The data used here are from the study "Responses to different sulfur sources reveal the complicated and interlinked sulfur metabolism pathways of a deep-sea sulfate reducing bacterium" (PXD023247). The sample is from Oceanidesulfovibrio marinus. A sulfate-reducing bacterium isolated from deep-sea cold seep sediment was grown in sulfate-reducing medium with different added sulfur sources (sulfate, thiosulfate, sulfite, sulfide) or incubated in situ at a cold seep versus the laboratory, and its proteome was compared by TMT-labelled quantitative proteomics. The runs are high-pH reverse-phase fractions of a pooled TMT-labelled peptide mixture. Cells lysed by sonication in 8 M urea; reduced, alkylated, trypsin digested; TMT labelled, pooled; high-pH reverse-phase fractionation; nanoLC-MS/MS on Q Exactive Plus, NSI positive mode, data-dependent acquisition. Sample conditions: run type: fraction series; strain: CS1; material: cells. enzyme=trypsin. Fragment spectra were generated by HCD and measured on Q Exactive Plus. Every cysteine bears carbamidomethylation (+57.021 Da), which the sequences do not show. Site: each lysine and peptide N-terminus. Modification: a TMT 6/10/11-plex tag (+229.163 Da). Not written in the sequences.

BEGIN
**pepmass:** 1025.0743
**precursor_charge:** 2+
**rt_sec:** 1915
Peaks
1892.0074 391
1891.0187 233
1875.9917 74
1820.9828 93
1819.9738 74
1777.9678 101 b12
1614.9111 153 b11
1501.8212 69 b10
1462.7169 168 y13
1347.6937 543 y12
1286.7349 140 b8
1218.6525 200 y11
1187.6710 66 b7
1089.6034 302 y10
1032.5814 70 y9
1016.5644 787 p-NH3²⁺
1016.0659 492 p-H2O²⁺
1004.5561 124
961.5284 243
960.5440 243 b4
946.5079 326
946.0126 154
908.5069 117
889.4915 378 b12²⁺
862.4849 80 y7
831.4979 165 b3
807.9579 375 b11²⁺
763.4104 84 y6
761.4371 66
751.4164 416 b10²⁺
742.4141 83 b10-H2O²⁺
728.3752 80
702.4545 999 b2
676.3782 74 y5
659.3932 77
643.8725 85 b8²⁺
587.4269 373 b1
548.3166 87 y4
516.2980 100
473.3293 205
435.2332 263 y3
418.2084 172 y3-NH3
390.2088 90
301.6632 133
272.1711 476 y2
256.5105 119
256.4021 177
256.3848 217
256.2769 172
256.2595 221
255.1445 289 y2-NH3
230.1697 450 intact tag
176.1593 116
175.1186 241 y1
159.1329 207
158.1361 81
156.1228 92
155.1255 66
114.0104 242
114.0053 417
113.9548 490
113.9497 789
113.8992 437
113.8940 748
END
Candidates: {"KDEEGGIVSQIYPR": "very strong"}
Modifications: only the fixed ones
Molecular formula: C85[13C]8H151N21[15N]2O28
Calculated monoisotopic mass: 2048.1308 Da
Mass error: +1.6 ppm
Share of listed intensity explained: 54%
Neutral mass: 2048.134 Da